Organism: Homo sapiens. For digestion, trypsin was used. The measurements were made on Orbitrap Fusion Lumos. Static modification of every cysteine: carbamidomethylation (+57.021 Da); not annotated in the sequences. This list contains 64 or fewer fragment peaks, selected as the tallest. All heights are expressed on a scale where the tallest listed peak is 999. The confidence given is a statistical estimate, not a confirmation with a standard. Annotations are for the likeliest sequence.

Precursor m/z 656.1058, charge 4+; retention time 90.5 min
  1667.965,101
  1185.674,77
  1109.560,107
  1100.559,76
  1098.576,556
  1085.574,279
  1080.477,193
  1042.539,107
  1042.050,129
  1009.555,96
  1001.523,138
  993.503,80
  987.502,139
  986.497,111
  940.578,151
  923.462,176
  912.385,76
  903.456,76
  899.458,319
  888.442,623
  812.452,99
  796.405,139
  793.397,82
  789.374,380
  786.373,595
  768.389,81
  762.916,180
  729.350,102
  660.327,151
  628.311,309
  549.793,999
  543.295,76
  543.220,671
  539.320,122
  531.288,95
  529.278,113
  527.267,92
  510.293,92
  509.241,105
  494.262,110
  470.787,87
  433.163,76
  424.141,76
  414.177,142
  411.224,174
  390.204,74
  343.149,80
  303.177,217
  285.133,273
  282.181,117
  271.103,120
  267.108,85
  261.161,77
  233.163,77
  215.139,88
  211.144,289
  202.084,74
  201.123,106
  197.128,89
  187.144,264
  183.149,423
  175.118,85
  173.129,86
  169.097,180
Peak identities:
b2	169.097
ALP internal	282.181
PLAPN[+0.9840] internal	494.262
y5	529.278
b6	539.320
y7	729.350
b17 2+	762.916
y8	786.373
b18 2+	812.452
y9	899.458
y22 2+	1042.050
y23 2+	1098.576
Top hit: APVSALPLAPN[+0.9840]HLGGGAVVLGAESHASK - more likely than not, 70%